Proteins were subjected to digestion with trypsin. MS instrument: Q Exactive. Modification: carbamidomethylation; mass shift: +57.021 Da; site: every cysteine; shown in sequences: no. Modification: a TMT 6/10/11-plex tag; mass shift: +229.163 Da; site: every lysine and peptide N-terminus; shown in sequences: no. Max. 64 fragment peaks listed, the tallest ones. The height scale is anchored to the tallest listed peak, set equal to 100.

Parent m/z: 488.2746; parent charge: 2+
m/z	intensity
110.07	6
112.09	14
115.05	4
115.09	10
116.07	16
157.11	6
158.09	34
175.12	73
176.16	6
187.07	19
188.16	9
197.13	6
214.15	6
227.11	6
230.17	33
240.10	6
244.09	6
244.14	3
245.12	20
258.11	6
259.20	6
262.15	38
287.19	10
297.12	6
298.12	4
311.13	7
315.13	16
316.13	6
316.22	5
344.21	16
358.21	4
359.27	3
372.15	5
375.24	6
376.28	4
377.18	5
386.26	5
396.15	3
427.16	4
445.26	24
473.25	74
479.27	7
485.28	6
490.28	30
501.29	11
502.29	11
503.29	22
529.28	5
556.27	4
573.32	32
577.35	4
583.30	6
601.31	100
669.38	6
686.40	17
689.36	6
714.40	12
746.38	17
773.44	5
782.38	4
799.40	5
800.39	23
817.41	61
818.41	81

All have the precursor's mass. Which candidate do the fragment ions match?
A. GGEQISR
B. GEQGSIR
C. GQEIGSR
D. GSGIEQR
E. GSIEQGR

Choice A, GGEQISR.

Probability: 99%
Fragment matches:
112.09	R-17 immonium
157.11	y1-18
158.09	y1-17
175.12	y1
187.07	internal-GE
230.17	intact tag
240.10	internal-EQ-18
244.14	y2-18
245.12	y2-17
258.11	internal-EQ
259.20	a1
262.15	y2
287.19	b1
297.12	internal-GEQ-18
315.13	internal-GEQ
316.22	a2
344.21	b2
358.21	y3-17
375.24	y3
445.26	a3
473.25	b3
479.27	p-18^2
485.28	y4-18
503.29	y4
573.32	a4
583.30	b4-18
601.31	b4
686.40	a5
689.36	y6
714.40	b5